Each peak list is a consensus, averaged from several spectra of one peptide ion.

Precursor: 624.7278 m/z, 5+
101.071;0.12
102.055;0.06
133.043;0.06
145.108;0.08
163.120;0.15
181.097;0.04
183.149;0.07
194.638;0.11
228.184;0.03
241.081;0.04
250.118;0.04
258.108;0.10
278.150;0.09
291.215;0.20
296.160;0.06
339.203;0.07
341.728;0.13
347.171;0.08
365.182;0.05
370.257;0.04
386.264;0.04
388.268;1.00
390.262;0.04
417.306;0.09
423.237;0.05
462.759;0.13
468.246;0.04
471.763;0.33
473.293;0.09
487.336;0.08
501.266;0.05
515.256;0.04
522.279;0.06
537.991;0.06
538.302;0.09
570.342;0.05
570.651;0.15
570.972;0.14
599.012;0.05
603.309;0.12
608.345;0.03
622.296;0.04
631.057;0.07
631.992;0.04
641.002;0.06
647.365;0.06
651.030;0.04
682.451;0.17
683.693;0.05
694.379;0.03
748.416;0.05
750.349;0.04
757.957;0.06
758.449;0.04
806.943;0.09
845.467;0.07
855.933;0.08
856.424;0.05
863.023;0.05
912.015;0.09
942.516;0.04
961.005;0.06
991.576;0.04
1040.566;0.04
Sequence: (+144.10)-K(+144.10)PVS(+79.97)PPS(+79.97)PK(+144.10)AEPIQEPPTC(+57.02)VPK(+144.10) (99%)
Mods: an iTRAQ 4-plex tag on the N-terminus, an iTRAQ 4-plex tag on K1, phosphorylation on S4, phosphorylation on S7, an iTRAQ 4-plex tag on K9, carbamidomethylation on C19 and an iTRAQ 4-plex tag on K22
Chemical formula: C123[13C]12H225N31[15N]4O42P2S
Theoretical neutral mass: 3118.6026 Da
Matched intensity: 70%
Bonds covered: 12 of 21
Source protein: FH1/FH2 domain-containing protein 1 (Fhod1, Q6P9Q4)
Residues: 521-542
Protein's organism: Mus musculus
Labelled peaks: 101.071 -> Q immonium, 102.055 -> E immonium, 133.043 -> C(cam) immonium, 145.108 -> tag ion, 194.638 -> y_2++, 258.108 -> QE internal, 278.150 -> PPT-H2O internal, 291.215 -> y_1, 296.160 -> PPT internal, 339.203 -> PIQ internal, 341.728 -> b_4-H3PO4++, 370.257 -> y_2-H2O, 388.268 -> y_2, 417.306 -> b_1, 423.237 -> y_6++, 462.759 -> y_7-H2O++, 468.246 -> EPIQ internal, 471.763 -> y_7++, 487.336 -> y_3, 522.279 -> b_7-H3PO4++, 570.342 -> PK(+144.10)AE internal, 603.309 -> b_12+++, 641.002 -> b_13+++, 647.365 -> y_4, 682.451 -> b_4-H3PO4, 683.693 -> b_14+++, 748.416 -> y_5, 806.943 -> b_11-H3PO4++, 845.467 -> y_6, 855.933 -> b_11++, 856.424 -> b_11++ M+1, 912.015 -> b_13-H3PO4++, 942.516 -> y_7, 961.005 -> b_13++, 1040.566 -> b_15-H3PO4++

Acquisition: The biological source of the sample is Mus musculus. Peptides were fragmented with HCD.